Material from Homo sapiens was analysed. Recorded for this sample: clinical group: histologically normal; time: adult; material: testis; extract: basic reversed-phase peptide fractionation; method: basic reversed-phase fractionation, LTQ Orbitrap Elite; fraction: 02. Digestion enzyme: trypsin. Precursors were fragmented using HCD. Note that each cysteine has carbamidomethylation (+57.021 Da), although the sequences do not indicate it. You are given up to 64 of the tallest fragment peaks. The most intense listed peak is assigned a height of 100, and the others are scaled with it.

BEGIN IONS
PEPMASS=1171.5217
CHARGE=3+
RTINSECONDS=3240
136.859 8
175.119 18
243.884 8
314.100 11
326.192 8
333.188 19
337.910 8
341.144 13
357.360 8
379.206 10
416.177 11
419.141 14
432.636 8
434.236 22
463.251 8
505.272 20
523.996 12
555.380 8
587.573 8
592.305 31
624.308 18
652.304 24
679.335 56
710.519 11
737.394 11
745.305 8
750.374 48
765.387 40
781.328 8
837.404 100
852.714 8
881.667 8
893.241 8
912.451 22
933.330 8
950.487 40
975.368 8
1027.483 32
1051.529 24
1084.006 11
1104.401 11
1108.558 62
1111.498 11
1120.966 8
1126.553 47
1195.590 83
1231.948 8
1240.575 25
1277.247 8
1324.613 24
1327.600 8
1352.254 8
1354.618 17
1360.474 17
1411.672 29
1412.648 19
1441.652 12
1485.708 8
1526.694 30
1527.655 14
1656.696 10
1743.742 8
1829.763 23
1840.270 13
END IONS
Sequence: SAVEQHLFDVNNSGGQSSEDSESGTLSASSATSAR
Match confidence: 99%
Could also be: none in contention
Mods: none
Theoretical neutral mass: 3511.5571 Da
Precursor error: -3.9 ppm
Matched intensity: 69%
Bonds covered: 22 of 34
Protein: Protein FAM13A (FAM13A, O94988)
Location: 372-406
Organism: Homo sapiens
Order not fixed by the main ion series: S1-H6, G14-E19, S33-A34
Matched peaks: y1 = 175.119; y3 = 333.188; internal QHL = 379.206; internal SSED = 419.141; y4 = 434.236; y5 = 505.272; y6 = 592.305; a6 = 624.308; b6 = 652.304; y7 = 679.335; a7 = 737.394; y8 = 750.374; b7 = 765.387; y9 = 837.404; b8 = 912.451; y10 = 950.487; b9 = 1027.483; y11 = 1051.529; y12 = 1108.558; b10 = 1126.553; y13 = 1195.590; y14 = 1324.613; b12 = 1354.618; y15 = 1411.672; b13 = 1441.652; y16 = 1526.694